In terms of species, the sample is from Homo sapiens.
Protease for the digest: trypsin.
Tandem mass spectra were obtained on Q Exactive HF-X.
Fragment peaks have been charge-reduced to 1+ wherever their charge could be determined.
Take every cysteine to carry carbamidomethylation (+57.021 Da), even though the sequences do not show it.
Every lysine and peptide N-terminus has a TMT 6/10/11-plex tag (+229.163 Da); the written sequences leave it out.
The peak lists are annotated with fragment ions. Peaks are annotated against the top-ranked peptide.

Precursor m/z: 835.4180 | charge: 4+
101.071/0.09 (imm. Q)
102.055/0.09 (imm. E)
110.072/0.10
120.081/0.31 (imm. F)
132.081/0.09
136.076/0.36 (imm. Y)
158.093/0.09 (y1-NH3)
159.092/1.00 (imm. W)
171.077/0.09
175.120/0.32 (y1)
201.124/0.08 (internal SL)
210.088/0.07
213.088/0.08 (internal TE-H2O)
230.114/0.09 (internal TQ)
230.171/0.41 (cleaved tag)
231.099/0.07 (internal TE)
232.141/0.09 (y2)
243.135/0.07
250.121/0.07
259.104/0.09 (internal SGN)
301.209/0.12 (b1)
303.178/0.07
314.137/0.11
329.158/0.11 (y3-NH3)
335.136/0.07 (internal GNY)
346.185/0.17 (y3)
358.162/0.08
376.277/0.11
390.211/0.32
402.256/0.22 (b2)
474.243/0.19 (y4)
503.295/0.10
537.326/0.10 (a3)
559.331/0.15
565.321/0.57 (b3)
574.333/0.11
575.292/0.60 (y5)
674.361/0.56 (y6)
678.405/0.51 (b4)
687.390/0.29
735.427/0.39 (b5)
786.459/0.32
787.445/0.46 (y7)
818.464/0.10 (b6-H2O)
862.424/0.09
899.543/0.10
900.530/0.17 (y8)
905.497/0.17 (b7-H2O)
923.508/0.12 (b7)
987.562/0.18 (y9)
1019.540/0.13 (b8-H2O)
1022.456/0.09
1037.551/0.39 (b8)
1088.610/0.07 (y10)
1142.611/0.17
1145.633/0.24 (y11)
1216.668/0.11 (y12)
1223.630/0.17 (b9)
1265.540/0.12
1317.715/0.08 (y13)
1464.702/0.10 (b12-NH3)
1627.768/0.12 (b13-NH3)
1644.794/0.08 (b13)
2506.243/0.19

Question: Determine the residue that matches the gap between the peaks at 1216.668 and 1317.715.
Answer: The observed gap, 101.047, agrees with the residue mass of threonine (T), 101.048.

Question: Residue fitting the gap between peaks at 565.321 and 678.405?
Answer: The residue matching the gap of 113.084 is leucine or isoleucine (L/I), residue mass 113.084.

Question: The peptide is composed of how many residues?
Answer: 29 residues long.

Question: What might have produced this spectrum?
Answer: ATYIGTSNWSGNYFTETAGTSLLVTQNGR
Chance of being right: 99%
Close rivals: -